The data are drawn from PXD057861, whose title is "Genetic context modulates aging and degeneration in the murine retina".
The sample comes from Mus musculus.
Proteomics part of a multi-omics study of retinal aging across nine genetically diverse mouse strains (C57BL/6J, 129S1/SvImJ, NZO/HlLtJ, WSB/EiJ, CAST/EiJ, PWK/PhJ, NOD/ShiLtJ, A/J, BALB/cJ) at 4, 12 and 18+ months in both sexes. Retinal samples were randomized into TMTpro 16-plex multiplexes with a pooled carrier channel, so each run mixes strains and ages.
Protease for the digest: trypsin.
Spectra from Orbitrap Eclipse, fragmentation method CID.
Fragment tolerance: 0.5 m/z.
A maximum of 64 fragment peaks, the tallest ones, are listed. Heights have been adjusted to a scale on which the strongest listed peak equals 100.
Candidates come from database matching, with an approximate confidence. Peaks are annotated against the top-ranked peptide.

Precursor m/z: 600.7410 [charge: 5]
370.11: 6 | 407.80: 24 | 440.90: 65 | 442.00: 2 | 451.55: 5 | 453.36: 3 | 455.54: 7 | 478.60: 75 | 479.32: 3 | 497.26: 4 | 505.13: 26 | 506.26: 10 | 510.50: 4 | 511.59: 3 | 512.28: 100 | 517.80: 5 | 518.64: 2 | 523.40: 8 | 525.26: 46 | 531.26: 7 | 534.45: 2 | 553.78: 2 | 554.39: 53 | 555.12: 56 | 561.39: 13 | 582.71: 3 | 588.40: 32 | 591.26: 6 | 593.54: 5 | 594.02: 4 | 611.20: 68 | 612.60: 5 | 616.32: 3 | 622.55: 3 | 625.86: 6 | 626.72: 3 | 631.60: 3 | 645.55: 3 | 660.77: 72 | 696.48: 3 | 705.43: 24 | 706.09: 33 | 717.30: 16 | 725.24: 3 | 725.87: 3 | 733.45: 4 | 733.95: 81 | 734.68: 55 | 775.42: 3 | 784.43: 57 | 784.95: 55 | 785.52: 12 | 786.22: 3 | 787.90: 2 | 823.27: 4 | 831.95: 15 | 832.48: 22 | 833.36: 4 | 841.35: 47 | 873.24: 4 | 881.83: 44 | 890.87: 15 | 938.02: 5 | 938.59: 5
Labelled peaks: y12++ 705.43; y13++ +G 733.95; y14++ +T 784.43; y14+++ 523.40; y15++ +L 841.35; y15+++ 561.39; y16++ +V 890.87; b4++ 505.13; b5++ +V 554.39; b6++ +I 611.20; b7++ +V 660.77; b8++ +L 717.30; y15-H2O++ 831.95
Proposed sequence: [TMTpro]-K[TMTpro]GDVVIVLTGWRPGSGFTNTMR
Probability: 99%
Share of listed intensity explained: 39% | Backbone bonds with an ion: 7 of 21 | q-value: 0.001 | From protein: Pyruvate kinase PKM (Pkm, P52480) | Position in protein: 505-526 | Organism: Mus musculus | Observed mass: 2998.669 Da | Residues the ladder does not order: K1-V4, W11-R22